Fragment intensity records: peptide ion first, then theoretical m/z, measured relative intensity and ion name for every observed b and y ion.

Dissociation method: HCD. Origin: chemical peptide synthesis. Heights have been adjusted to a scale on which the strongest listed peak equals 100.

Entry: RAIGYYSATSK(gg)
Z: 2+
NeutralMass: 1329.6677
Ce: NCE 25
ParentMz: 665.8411
Mz: [228.146, 261.156, 341.230, 348.188, 398.251, 441.727, 449.235, 492.251, 520.273, 535.767, 561.314, 607.305, 724.378, 770.368, 811.410, 882.447, 933.431, 983.495, 990.453, 1070.526, 1103.537]
relInt: [4, 90, 10, 100, 5, 1, 43, 4, 14, 5, 25, 23, 38, 15, 26, 62, 3, 94, 7, 71, 2]
ion: ["b2", "y1", "b3", "y2", "b4", "b8^2", "y3", "b9^2", "y4", "b10^2", "b5", "y5", "b6", "y6", "b7", "b8", "y7", "b9", "y8", "b10", "y9"]

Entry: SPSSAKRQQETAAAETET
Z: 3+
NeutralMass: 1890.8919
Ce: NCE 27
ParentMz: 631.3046
Mz: [120.066, 185.092, 249.108, 272.124, 350.156, 359.156, 430.193, 550.278, 600.802, 636.321, 671.839, 707.358, 771.879, 822.403, 886.924, 1099.549, 1271.634]
relInt: [43, 10, 8, 4, 5, 2, 2, 4, 5, 16, 55, 74, 100, 55, 36, 2, 2]
ion: ["y1", "b2", "y2", "b3", "y3", "b4", "b5", "b10^2", "b11^2", "b12^2", "b13^2", "b14^2", "b15^2", "b16^2", "b17^2", "b10", "b12"]

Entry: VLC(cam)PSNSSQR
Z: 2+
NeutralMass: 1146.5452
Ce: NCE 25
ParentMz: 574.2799
Mz: [175.119, 213.160, 373.190, 388.188, 390.210, 468.204, 477.242, 524.746, 591.284, 678.317, 758.350, 775.369, 935.400]
relInt: [1, 17, 43, 10, 1, 99, 3, 5, 3, 3, 2, 100, 29]
ion: ["y1", "b2", "b3", "y7^2", "y3", "y8^2", "y4", "y9^2", "y5", "y6", "b7", "y7", "y8"]

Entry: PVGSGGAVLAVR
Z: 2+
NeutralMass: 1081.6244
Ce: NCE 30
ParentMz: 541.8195
Mz: [175.119, 197.128, 254.150, 341.182, 345.224, 398.203, 458.309, 493.293, 557.377, 625.330, 628.414, 685.436, 742.457, 829.489, 886.510, 985.579]
relInt: [3, 30, 8, 4, 3, 1, 4, 2, 5, 1, 2, 7, 14, 11, 100, 20]
ion: ["y1", "b2", "b3", "b4", "y3", "b5", "y4", "y11^2", "y5", "b8", "y6", "y7", "y8", "y9", "y10", "y11"]

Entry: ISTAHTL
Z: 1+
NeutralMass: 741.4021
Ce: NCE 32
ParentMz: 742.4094
Mz: [201.123, 233.150, 302.171, 370.208, 373.208, 441.246, 510.267, 542.293, 611.315, 629.325]
relInt: [8, 10, 8, 100, 9, 19, 100, 16, 98, 39]
ion: ["b2", "y2", "b3", "y3", "b4", "y4", "b5", "y5", "b6", "y6"]

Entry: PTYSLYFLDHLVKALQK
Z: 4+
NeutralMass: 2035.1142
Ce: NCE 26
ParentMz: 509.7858
Mz: [147.113, 199.108, 275.171, 362.171, 388.908, 437.931, 449.203, 459.293, 468.803, 492.285, 526.317, 562.287, 582.859, 587.388, 613.345, 656.393, 686.456, 725.350, 737.924, 794.466, 799.540, 837.983, 872.419]
relInt: [4, 4, 1, 3, 6, 20, 14, 3, 11, 14, 19, 25, 60, 3, 5, 100, 4, 14, 26, 4, 2, 6, 3]
ion: ["y1", "b2", "y2", "b3", "y10^3", "y11^3", "b4", "y4", "y8^2", "y12^3", "y9^2", "b5", "y10^2", "y5", "y15^3", "y11^2", "y6", "b6", "y12^2", "y13^2", "y7", "y14^2", "b7"]

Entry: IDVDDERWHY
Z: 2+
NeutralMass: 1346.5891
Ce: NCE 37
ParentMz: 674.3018
Mz: [182.081, 229.118, 319.140, 328.187, 395.685, 443.214, 453.199, 505.219, 510.712, 558.241, 560.246, 583.765, 617.760, 661.320, 687.283, 790.363, 843.384, 905.390, 1020.417, 1029.464, 1119.485, 1166.522, 1234.512]
relInt: [9, 84, 59, 2, 9, 2, 7, 16, 7, 1, 12, 2, 9, 28, 2, 100, 29, 50, 70, 7, 45, 1, 56]
ion: ["y1", "b2", "y2", "b3", "y5^2", "b4", "y6^2", "y3", "y7^2", "b5", "y8^2", "b9^2", "y9^2", "y4", "b6", "y5", "b7", "y6", "y7", "b8", "y8", "b9", "y9"]

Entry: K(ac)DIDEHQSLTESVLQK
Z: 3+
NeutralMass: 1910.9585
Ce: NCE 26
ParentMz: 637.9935
Mz: [147.113, 275.171, 286.140, 388.255, 390.680, 399.224, 402.727, 454.709, 487.324, 498.225, 514.251, 554.767, 566.814, 574.356, 605.291, 635.344, 643.293, 669.812, 699.865, 703.398, 713.328, 757.378, 762.862, 780.352, 804.446, 813.920, 819.404, 871.434, 883.434, 908.411, 917.530, 995.443, 1004.562, 1108.527, 1132.621, 1209.575]
relInt: [21, 20, 84, 25, 17, 19, 9, 67, 7, 66, 38, 19, 8, 37, 18, 26, 8, 8, 43, 42, 13, 61, 4, 30, 92, 100, 2, 86, 2, 5, 29, 11, 57, 8, 15, 1]
ion: ["y1", "y2", "b2", "y3", "b6^2", "b3", "y7^2", "b7^2", "y4", "b8^2", "b4", "b9^2", "y10^2", "y5", "b10^2", "y11^2", "b5", "b11^2", "y12^2", "y6", "b12^2", "y13^2", "b13^2", "b6", "y7", "y14^2", "b14^2", "y15^2", "b15^2", "b7", "y8", "b8", "y9", "b9", "y10", "b10"]

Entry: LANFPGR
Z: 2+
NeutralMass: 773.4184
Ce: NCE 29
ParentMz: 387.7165
Mz: [175.119, 185.128, 232.140, 299.171, 329.193, 476.262, 590.305, 661.342]
relInt: [21, 26, 4, 11, 53, 28, 100, 65]
ion: ["y1", "b2", "y2", "b3", "y3", "y4", "y5", "y6"]

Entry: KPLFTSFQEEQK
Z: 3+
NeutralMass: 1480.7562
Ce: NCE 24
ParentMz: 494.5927
Mz: [147.113, 226.155, 267.132, 275.171, 294.181, 331.161, 337.697, 339.239, 404.214, 404.695, 411.231, 448.211, 475.261, 486.307, 498.735, 533.257, 539.782, 572.269, 587.355, 604.303, 661.315, 668.333, 674.387, 677.338, 808.384, 821.456, 895.416, 949.514, 996.463, 1078.557]
relInt: [11, 4, 1, 12, 3, 18, 2, 8, 14, 41, 3, 6, 10, 25, 4, 92, 4, 2, 25, 4, 99, 15, 100, 2, 27, 33, 10, 5, 1, 2]
ion: ["y1", "b2", "y4^2", "y2", "b5^2", "y5^2", "b6^2", "b3", "y3", "y6^2", "b7^2", "y7^2", "b8^2", "b4", "y8^2", "y4", "b9^2", "y9^2", "b5", "b10^2", "y5", "b11^2", "b6", "y11^2", "y6", "b7", "y7", "b8", "y8", "b9"]